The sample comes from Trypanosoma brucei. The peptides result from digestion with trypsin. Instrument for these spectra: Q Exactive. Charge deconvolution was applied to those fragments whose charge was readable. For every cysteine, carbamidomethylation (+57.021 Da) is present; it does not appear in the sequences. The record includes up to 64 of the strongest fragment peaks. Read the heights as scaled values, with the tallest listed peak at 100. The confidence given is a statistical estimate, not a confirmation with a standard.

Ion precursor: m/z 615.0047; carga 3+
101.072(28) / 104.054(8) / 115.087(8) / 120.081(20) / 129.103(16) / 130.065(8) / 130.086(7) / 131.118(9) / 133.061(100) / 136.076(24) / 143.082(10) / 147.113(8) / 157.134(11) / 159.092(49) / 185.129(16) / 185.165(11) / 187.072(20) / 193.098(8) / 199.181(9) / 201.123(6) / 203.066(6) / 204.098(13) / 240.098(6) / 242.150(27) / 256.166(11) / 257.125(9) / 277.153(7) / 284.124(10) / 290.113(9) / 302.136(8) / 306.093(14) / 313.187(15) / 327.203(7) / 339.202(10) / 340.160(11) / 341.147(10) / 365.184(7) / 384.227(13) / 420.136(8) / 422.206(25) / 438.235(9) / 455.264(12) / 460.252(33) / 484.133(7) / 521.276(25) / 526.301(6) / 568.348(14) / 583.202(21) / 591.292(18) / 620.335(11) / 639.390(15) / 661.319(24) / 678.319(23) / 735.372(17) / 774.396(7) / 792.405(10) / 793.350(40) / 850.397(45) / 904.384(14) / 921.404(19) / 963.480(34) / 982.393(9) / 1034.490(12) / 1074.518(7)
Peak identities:
m/z 147.113: y1 +K
m/z 365.184: y3 +SM
m/z 422.206: y4 +G
m/z 521.276: y5 +V
m/z 620.335: y6 +V
m/z 735.372: y7 +D
m/z 850.397: y8 +N(deam)
m/z 963.480: y9 +L
m/z 143.082: b2 +AA
m/z 256.166: b3 +L
m/z 384.227: b4 +Q
m/z 455.264: b5 +A
m/z 568.348: b6 +I
m/z 639.390: b7 +A
m/z 129.103: y1-H2O
m/z 130.086: y1-NH3
m/z 1074.518: y10-NH3
m/z 438.235: b5-NH3
m/z 115.087: a2
m/z 313.187: ALQ internal
m/z 101.072: immonium Q
m/z 104.054: immonium M
Candidates:
* AALQAIALQLN(deam)DVVGSMK (firm, 99%)
Modified residues: deamidation on N11; Chemical formula: C80H139N21O26S; Intensity explained: 33%; Backbone bonds with an ion: 14 of 17; From protein: Glycerol kinase, glycosomal (GK, Q9NJP9); Measured neutral mass: 1841.992 Da; Order taken from the database: L8-Q9, S16-M17